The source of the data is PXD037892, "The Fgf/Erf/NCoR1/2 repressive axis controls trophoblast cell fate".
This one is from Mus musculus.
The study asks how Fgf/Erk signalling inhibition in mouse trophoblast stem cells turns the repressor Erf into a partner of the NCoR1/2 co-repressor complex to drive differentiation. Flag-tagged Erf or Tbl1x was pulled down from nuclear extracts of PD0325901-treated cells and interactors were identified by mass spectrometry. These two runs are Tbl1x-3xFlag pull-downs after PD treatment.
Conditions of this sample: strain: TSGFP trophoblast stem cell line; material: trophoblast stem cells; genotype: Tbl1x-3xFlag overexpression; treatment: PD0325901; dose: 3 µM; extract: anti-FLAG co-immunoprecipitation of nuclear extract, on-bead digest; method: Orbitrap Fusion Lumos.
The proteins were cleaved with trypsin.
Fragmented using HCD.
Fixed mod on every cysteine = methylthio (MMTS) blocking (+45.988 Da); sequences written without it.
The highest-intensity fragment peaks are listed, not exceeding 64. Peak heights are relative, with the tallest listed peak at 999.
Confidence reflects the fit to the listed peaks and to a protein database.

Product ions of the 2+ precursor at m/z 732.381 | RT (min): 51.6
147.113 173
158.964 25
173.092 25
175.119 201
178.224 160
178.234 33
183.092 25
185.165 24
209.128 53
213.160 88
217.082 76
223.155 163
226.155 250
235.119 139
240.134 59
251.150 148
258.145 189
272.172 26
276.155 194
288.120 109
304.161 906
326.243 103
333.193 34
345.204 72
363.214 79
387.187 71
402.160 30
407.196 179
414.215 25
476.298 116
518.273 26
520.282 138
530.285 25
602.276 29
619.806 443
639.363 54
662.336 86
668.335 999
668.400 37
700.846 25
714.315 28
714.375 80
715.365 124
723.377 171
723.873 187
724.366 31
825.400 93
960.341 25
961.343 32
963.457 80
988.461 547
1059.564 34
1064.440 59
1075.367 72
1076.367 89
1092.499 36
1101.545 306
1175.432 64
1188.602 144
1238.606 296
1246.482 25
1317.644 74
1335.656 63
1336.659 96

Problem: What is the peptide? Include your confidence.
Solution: KPHIYYGSLEEK [confident]

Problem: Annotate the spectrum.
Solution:
y1 147.113
b2-NH3 209.128
int HI-CO 223.155
b2 226.155
int PH 235.119
int HI 251.150
y2-H2O 258.145
y2 276.155
b3-H2O 345.204
b3 363.214
y3-H2O 387.187
int HIY 414.215
b4 476.298
b9 2+ 530.285
y10 2+ 619.806
b5 639.363
y6 662.336
y11 2+ 668.335
precursor-H2O 2+ 723.377
precursor-NH3 2+ 723.873
y7 825.400
y8 988.461
b9 1059.564
y9 1101.545
b10 1188.602
y10 1238.606
b11 1317.644
y11 1335.656
y11 isotope 1336.659

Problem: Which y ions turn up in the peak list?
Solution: y1, y2, y6, y7, y8, y9, y10 and y11.

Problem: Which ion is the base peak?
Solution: Peak m/z 668.335 -> y11 2+: the last 11 residues (PHIYYGSLEEK), charge 2+.

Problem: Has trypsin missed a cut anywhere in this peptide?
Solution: No missed cleavages.